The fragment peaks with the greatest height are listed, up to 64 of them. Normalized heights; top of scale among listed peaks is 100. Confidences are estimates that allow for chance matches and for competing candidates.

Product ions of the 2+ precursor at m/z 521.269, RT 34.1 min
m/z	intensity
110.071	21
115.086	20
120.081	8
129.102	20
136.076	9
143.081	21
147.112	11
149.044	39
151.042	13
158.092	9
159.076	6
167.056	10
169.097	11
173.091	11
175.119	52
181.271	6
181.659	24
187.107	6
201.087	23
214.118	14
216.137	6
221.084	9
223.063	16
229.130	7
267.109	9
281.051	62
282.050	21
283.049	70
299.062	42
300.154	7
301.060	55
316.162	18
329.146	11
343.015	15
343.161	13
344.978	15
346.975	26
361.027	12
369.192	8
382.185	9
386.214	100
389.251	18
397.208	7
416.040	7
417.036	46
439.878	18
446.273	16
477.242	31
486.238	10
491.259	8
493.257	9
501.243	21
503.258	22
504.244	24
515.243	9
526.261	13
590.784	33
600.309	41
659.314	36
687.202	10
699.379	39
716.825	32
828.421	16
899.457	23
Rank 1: AAAEVVDPNR
Reliability: 0.99
Other contenders: none found
PTMs: none | Formula: C43H72N14O16 | Theoretical neutral mass: 1040.5251 Da | Intensity explained: 31% | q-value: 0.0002 | Protein: Long-chain-fatty-acid--CoA ligase FadD13 (fadD35, I6Y0X0) | Protein positions: 2-11 | Protein's organism: Mycobacterium tuberculosis
What each peak is: a2 (115.086) | b2 (143.081) | y1-NH3 (158.092) | y1 (175.119) | b3 (214.118) | internal AEV (300.154) | b4 (343.161) | y3-NH3 (369.192) | y3 (386.214) | y9-NH3²⁺ (477.242) | y4 (501.243) | y5 (600.309) | y6 (699.379) | y7 (828.421) | y8 (899.457)

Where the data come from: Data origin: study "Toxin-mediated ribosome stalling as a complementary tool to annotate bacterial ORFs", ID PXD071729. Sample species: Mycobacterium tuberculosis H37Rv. The digesting enzyme was trypsin. Mass spectrometer used: Orbitrap Eclipse.